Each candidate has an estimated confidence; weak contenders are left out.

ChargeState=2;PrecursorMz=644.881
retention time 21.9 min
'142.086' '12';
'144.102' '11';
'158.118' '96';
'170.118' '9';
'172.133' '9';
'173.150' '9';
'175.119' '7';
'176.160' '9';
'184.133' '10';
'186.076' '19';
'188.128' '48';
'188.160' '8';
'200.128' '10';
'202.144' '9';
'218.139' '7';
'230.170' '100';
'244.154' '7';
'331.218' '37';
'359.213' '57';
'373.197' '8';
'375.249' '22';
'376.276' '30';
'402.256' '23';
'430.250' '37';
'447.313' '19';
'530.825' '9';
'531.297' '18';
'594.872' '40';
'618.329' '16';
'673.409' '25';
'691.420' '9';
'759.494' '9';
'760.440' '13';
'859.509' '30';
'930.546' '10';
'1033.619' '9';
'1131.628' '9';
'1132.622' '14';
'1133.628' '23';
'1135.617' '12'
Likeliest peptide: [TMT6plex]-EAPASK[Succinyl]K[TMT6plex] (prob. 90%)
Chemical formula: C51[13C]8H99N11[15N]2O18
Explained intensity: 42%
Backbone bonds with an ion: 4 of 6
Organism: Mus musculus
Neutral mass: 1287.747 Da
Fragment matches:
376.276,y(1)+
691.420,y(3)+
859.509,y(5)+
930.546,y(6)+
359.213,b(1)+
430.250,b(2)+
673.409,y(3)-H2O+
331.218,a(1)+
402.256,a(2)+
230.170,whole tag

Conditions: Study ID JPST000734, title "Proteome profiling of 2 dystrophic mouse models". organism=Mus musculus. Sample conditions: strain: C57BL/6 background; material: tibialis anterior muscle; health: mixed: healthy and Duchenne muscular dystrophy models; time: 16 weeks of age; multiplexed genotypes: wild type, mdx, mdx52 (3 mice each); fraction: IEF fraction 50. The proteins were cleaved with trypsin. Instrument: Q Exactive (fragmentation by HCD).